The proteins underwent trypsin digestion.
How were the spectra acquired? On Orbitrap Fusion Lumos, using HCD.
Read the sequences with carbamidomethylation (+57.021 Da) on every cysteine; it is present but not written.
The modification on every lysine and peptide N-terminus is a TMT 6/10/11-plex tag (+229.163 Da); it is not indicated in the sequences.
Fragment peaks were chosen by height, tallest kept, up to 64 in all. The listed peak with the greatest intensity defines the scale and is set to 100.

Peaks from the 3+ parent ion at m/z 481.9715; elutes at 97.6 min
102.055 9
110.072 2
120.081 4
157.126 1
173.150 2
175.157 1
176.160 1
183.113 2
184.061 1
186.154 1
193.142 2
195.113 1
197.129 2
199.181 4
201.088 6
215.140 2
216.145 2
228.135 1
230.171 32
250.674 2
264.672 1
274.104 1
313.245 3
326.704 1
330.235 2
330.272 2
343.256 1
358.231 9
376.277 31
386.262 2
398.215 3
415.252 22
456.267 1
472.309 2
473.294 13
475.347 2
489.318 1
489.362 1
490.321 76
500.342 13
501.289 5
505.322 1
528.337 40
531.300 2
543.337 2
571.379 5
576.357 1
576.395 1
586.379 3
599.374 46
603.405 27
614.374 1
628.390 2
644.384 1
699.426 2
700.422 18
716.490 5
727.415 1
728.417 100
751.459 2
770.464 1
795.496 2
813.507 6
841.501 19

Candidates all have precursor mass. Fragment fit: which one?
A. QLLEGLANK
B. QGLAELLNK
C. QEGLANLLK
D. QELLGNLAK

QGLAELLNK, candidate B.

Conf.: 99%
Fragment assignments: y1 = 376.277; y2 = 490.321; y3 = 603.405; y4 = 716.490; b1 = 358.231; b2 = 415.252; b3 = 528.337; b4 = 599.374; b5 = 728.417; b6 = 841.501; y2-H2O = 472.309; y2-NH3 = 473.294; y3-NH3 = 586.379; a1 = 330.235; a3 = 500.342; a4 = 571.379; a5 = 700.422; a6 = 813.507; internal AE = 201.088; internal LN = 228.135; imm(E) = 102.055; intact tag = 230.171